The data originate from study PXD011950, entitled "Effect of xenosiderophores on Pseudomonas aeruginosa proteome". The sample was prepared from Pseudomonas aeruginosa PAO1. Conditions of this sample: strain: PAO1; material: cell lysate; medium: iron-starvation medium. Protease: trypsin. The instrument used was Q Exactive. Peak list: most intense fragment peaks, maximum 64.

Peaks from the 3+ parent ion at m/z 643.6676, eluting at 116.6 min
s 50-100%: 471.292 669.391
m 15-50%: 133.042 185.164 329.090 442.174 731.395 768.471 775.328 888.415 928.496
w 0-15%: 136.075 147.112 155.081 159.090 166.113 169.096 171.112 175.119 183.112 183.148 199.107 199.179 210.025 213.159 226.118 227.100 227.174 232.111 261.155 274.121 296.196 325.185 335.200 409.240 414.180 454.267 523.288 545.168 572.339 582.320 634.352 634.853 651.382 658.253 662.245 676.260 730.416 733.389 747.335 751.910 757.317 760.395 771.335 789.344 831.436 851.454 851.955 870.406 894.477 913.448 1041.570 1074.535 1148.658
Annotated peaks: 147.112 is y1 +K, 261.155 is y2 +N, 471.292 is y4 +PL, 572.339 is y5 +T, 669.391 is y6 +P, 335.200 is y6²⁺, 928.496 is y8 +C(cam)V, 1041.570 is y9 +L, 662.245 is b6, 775.328 is b7 +L, 888.415 is b8 +I, 454.267 is y4-NH3, 651.382 is y6-H2O, 169.096 is b2-H2O, 757.317 is b7-H2O, 870.406 is b8-H2O, 747.335 is a7, 171.112 is int PT-CO, 199.107 is int PT, 199.179 is int LI-CO, 227.174 is int LI, 274.121 is int LC(cam), 325.185 is int PLN, 523.288 is int PTPLN, 133.042 is immonium C(cam)
Rank 1: VSEC(cam)DALILC(cam)VPTPLNK
Reliability: confident
Modifications: carbamidomethylation on C4 and carbamidomethylation on C10
Intensity explained: 55%
Bonds covered: 9 of 16
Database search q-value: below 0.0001
Source protein: UDP-N-acetyl-D-glucosamine 6-dehydrogenase (wbpA, G3XD94)
Protein positions: 86-102
Species: Pseudomonas aeruginosa
Order not shown by the fragments: V1-A6, C10-V11, P14-L15